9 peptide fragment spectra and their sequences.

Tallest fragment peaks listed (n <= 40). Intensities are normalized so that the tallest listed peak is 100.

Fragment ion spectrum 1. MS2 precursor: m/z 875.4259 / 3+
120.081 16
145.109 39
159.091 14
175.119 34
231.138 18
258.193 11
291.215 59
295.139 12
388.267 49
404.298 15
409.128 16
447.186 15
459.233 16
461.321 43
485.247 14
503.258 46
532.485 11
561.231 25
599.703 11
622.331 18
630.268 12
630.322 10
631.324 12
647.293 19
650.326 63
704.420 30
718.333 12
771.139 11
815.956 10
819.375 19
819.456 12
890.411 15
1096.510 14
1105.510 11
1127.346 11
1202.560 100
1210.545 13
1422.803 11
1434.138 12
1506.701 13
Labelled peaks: 120.081 = imm(F), 145.109 = cleaved tag, 175.119 = y1, 447.186 = internal-PSFD, 485.247 = b3-H2O, 503.258 = b3, 561.231 = internal-PSFDN, 622.331 = a4, 630.268 = y6-NH3, 647.293 = y6, 650.326 = b4, 718.333 = y7, 819.375 = y8, 890.411 = y9, 1096.510 = b8, 1105.510 = y11, 1202.560 = y12, 1210.545 = b9
Peptide call: (+144.10)-ETQFPSFDNLVPSQATAGPC(+57.02)ASR
Estimated probability: 99%
Observed mass: 2623.256 Da
Order taken from the database: E1-Q3, P5-D8, L10-V11, S13-Q14, G18-S22

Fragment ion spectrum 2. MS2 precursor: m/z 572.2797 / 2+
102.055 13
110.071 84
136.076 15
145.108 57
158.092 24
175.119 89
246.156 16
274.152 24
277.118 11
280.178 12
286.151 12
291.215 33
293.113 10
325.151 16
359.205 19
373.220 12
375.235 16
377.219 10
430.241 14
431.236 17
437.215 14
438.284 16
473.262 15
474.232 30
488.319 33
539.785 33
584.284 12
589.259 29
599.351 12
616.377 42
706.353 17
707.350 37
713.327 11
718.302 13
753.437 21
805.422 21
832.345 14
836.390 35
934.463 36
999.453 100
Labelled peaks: 102.055 = imm(E), 136.076 = imm(Y), 145.108 = cleaved tag, 158.092 = y1-NH3, 175.119 = y1, 280.178 = a1, 286.151 = y2-NH3, 431.236 = y3, 437.215 = b2, 584.284 = b3, 707.350 = y5, 713.327 = b4, 836.390 = y6
Peptide call: (+144.10)-YEFEQQR
Estimated probability: 99%
Observed mass: 1142.545 Da
Order taken from the database: none

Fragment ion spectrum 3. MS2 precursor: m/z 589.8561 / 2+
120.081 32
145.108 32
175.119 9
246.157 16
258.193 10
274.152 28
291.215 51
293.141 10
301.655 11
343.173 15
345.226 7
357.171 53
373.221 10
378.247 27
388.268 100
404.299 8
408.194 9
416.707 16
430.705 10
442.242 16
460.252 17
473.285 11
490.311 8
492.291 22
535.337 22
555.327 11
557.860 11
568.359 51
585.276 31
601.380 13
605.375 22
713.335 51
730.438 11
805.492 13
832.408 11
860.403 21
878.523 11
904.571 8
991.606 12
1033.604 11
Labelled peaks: 145.108 = cleaved tag, 246.157 = a1, 274.152 = b1, 291.215 = y1, 345.226 = a2, 373.221 = b2, 378.247 = y2, 442.242 = b3-H2O, 460.252 = b3, 492.291 = y3, 555.327 = b4-H2O, 605.375 = y4, 805.492 = y6
Peptide call: (+144.10)-EVSILNSK(+144.10) at M+1
Estimated probability: 90%
Observed mass: 1177.698 Da (M+1 peak)
Order taken from the database: none

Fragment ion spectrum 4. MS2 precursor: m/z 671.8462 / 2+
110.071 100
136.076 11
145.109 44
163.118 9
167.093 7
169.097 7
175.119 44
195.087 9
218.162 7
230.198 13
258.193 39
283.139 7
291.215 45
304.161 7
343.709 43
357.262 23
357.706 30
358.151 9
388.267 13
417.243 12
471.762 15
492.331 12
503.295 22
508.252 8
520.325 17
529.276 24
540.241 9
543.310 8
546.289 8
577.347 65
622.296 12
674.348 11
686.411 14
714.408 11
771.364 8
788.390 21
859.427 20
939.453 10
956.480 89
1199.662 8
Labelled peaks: 145.109 = cleaved tag, 218.162 = a1, 291.215 = y1, 503.295 = y3, 622.296 = b4
Peptide call: (+144.10)-TNFDAFPDK(+144.10)
Estimated probability: 90%
Observed mass: 1341.678 Da
Order taken from the database: T1-D4, A5-F6, P7-D8

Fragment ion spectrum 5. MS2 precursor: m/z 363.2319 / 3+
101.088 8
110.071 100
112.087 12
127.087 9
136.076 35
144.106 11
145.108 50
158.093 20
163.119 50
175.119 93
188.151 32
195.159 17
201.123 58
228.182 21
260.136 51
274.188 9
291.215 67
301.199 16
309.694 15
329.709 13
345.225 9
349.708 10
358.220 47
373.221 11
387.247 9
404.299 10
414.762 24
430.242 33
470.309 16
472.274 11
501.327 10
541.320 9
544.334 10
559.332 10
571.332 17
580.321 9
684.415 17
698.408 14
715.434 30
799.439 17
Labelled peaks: 112.087 = imm(R-NH3), 145.108 = cleaved tag, 158.093 = y1-NH3, 175.119 = y1, 274.188 = y2, 309.694 = b3 2+, 349.708 = b4-NH3 2+, 358.220 = b4 2+, 470.309 = y4, 698.408 = b4-NH3, 715.434 = b4
Peptide call: (+144.10)-K(+144.10)SNPVVR
Estimated probability: 90%
Observed mass: 1086.674 Da
Order taken from the database: K1-N3

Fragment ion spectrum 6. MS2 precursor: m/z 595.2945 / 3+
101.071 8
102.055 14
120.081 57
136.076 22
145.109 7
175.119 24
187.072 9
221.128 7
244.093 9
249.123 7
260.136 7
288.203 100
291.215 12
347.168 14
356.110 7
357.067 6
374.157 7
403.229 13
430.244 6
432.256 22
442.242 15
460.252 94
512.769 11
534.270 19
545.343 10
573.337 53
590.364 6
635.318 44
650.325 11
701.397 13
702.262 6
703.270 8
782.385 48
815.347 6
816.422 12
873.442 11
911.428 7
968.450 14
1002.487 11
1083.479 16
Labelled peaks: 101.071 = imm(Q), 102.055 = imm(E), 120.081 = imm(F), 145.109 = cleaved tag, 175.119 = y1, 187.072 = internal-GE, 221.128 = internal-FT-CO, 244.093 = internal-QD, 249.123 = internal-FT, 260.136 = b1, 288.203 = y2, 347.168 = b2, 403.229 = y3, 432.256 = a3, 442.242 = b3-H2O, 460.252 = b3, 534.270 = y4, 545.343 = a4, 573.337 = b4, 635.318 = y5, 701.397 = b5, 782.385 = y6, 816.422 = b6, 873.442 = b7, 911.428 = y7, 968.450 = y8, 1002.487 = b8, 1083.479 = y9
Peptide call: (+144.10)-DSLLQDGEFTMDLR
Estimated probability: 99%
Observed mass: 1782.862 Da
Order taken from the database: none

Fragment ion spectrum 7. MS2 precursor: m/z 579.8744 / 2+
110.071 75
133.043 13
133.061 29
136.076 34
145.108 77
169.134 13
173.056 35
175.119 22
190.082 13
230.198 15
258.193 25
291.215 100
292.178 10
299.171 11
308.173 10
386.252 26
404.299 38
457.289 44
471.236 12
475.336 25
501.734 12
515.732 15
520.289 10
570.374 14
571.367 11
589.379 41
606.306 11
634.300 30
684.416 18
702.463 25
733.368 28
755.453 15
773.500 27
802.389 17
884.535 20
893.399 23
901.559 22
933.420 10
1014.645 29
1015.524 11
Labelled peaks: 145.108 = cleaved tag, 230.198 = a1, 258.193 = b1, 291.215 = y1, 299.171 = internal-ALN, 386.252 = b2, 404.299 = y2, 457.289 = b3, 475.336 = y3, 570.374 = b4, 571.367 = prec-NH3 2+, 589.379 = y4, 684.416 = b5, 702.463 = y5, 755.453 = b6, 773.500 = y6, 884.535 = y7-NH3, 901.559 = y7
Peptide call: (+144.10)-IQALNALK(+144.10)
Estimated probability: 99%
Observed mass: 1157.734 Da
Order taken from the database: none

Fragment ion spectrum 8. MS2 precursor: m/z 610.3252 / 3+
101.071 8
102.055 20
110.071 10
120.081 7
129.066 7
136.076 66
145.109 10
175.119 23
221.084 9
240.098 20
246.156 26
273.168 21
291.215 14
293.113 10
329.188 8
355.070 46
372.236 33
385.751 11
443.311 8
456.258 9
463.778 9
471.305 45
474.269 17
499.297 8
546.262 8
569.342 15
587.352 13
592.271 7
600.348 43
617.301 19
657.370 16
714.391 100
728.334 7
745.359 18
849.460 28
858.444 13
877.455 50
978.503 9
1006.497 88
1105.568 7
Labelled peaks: 101.071 = imm(Q), 102.055 = imm(E), 145.109 = cleaved tag, 175.119 = y1, 246.156 = y2, 456.258 = b3-H2O, 474.269 = b3, 546.262 = y5, 569.342 = b4-H2O, 587.352 = b4, 617.301 = y6, 728.334 = y7-NH3, 745.359 = y7, 858.444 = y8
Peptide call: (+144.10)-LESLQQQLQAANDAR
Estimated probability: 99%
Observed mass: 1827.954 Da
Order taken from the database: L1-S3, A11-D13

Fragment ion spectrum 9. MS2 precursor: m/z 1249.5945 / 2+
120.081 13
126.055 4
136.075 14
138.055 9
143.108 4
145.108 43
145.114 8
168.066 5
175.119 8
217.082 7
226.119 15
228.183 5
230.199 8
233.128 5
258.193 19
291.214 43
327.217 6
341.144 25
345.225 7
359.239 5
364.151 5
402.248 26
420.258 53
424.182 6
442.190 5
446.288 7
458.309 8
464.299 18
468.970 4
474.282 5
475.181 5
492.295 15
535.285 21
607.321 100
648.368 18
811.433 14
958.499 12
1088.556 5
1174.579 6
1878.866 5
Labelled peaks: 120.081 = imm(F), 136.075 = imm(Y), 145.108 = cleaved tag, 217.082 = internal-DT, 226.119 = internal-PQ, 230.199 = a1, 258.193 = b1, 291.214 = y1, 327.217 = b2-H2O, 341.144 = internal-DPQ, 345.225 = b2, 364.151 = internal-DTF, 402.248 = y2-H2O, 420.258 = y2, 442.190 = internal-PQDT, 464.299 = a3, 474.282 = b3-H2O, 492.295 = b3, 535.285 = y3, 607.321 = b4, 648.368 = y4, 811.433 = y5, 958.499 = y6, 1174.579 = y8
Peptide call: (+144.10)-ISFDPQDTFESEFYLDEK(+144.10)
Estimated probability: 99%
Observed mass: 2497.174 Da
Order taken from the database: P5-E10, S11-E12

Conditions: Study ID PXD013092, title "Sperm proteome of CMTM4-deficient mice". This one is from Mus musculus. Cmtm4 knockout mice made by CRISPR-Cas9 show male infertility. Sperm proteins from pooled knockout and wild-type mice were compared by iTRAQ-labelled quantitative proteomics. Sample conditions: material: sperm; itraq mix: Cmtm4 knockout and wild type. Peptides were produced with trypsin as the protease. What were the spectra measured on? Q Exactive.